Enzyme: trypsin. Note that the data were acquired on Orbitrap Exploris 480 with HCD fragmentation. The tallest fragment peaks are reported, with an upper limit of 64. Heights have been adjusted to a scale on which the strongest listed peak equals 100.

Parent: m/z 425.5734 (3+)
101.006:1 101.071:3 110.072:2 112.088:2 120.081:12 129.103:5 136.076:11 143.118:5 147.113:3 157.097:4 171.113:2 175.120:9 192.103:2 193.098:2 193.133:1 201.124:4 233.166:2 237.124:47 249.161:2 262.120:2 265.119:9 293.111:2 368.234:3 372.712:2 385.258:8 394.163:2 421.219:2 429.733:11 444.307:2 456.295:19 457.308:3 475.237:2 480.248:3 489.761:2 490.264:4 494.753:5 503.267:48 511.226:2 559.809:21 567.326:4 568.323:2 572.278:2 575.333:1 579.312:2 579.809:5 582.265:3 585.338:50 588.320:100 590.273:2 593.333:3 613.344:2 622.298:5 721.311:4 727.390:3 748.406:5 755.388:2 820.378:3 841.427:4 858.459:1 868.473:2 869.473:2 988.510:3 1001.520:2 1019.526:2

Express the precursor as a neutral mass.
Neutral mass: 1273.698 Da; formula: (m/z − 1.00728) × 3.

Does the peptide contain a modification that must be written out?
No, none to report.

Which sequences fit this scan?
VGIFNNGELRR
Confidence: high, 99%

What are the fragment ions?
y10++: 588.320
y8++: 503.267
y9++: 559.809
imm(F): 120.081
y7++: 429.733
y1: 175.120
internal GI-CO: 143.118
y10-NH3++: 579.809
y8-NH3++: 494.753
a2: 129.103
b2: 157.097
y7-NH3: 841.427
y6-NH3: 727.390
internal GI: 171.113
y6++: 372.712
y3: 444.307
y5-NH3: 613.344
imm(R-NH3): 112.088
y10-H2O++: 579.312
internal FN: 262.120
y7-NH3++: 421.219
y7: 858.459
Probable second peptide in the scan: SHSAAGAVIDFAK, 3+, precursor 425.22. Ions: y1 147.113, y4 480.248, b6 511.226, b7 582.265, y5 593.333